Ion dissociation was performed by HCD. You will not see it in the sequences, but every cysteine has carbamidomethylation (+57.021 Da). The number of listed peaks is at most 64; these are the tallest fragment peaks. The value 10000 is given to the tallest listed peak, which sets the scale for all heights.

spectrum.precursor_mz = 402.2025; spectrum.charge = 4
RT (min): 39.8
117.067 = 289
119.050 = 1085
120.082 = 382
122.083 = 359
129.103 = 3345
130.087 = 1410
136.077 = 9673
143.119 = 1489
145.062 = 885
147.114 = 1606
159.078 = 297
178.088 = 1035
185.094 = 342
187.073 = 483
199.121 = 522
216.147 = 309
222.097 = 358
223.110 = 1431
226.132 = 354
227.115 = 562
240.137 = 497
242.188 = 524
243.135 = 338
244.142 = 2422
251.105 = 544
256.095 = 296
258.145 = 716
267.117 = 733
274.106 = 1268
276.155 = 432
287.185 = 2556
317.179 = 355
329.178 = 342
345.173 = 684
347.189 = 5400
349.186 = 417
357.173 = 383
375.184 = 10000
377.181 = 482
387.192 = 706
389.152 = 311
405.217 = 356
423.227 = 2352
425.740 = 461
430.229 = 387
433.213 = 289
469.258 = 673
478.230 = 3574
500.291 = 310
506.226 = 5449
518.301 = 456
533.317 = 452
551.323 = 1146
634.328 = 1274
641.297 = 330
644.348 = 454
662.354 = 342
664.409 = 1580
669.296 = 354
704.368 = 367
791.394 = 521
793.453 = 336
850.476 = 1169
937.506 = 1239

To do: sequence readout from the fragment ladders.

The neutral mass is 1604.781 Da for the 4+ precursor at m/z 402.2025.

We read the y series from the C-terminus, starting from water plus a proton (19.018):
y1 147.114: +128.096 = K
y2 276.155: +129.041 = E
y3 423.227: +147.072 = F
y4 551.323: +128.096 = K
y5 664.409: +113.086 = L/I
y6 793.453: +129.044 = E
y7 850.476: +57.023 = G
y8 937.506: +87.030 = S
From the final y ion to the full peptide (MH+): 668.28 = a stretch of undetermined residues

b series from the N-terminal end, starting value H+ (1.007):
b2 244.142: +243.135 = a gap, perhaps D + K, or R + S
b3 375.184: +131.042 = M
b4 506.226: +131.042 = M
b5 669.296: +163.070 = Y

Partial sequence: [243.135 Da]MMYSGELKFEK. L stands for leucine or isoleucine, which have the same mass.

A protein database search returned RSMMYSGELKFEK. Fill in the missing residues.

RS weighs 243.133, for the gap of 243.135.
Whole peptide: calculated 1604.769 Da, measured 1604.781.

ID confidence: 99%
Fragment annotation:
| m/z | ion |
|---|---|
| 117.067 | int(SG-CO) |
| 120.082 | imm F |
| 129.103 | y1-H2O |
| 130.087 | y1-NH3 |
| 136.077 | imm Y |
| 145.062 | int(SG) |
| 147.114 | y1 |
| 159.078 | int(GE-CO) |
| 187.073 | int(GE) |
| 216.147 | a2 |
| 223.110 | int(YS-CO) |
| 226.132 | b2-H2O |
| 227.115 | b2-NH3 |
| 242.188 | int(LK) |
| 243.135 | int(EL) |
| 244.142 | b2 |
| 251.105 | int(YS) |
| 256.095 | int(SGE-H2O) |
| 258.145 | y2-H2O |
| 274.106 | int(SGE) |
| 276.155 | y2 |
| 347.189 | a3 |
| 357.173 | b3-H2O |
| 375.184 | b3 |
| 387.192 | int(SGEL) |
| 405.217 | y3-H2O |
| 423.227 | y3 |
| 425.740 | y7^2 |
| 469.258 | y8^2 |
| 478.230 | a4 |
| 506.226 | b4 |
| 518.301 | int(ELKF) |
| 533.317 | y4-H2O |
| 551.323 | y4 |
| 641.297 | a5 |
| 664.409 | y5 |
| 669.296 | b5 |
| 793.453 | y6 |
| 850.476 | y7 |
| 937.506 | y8 |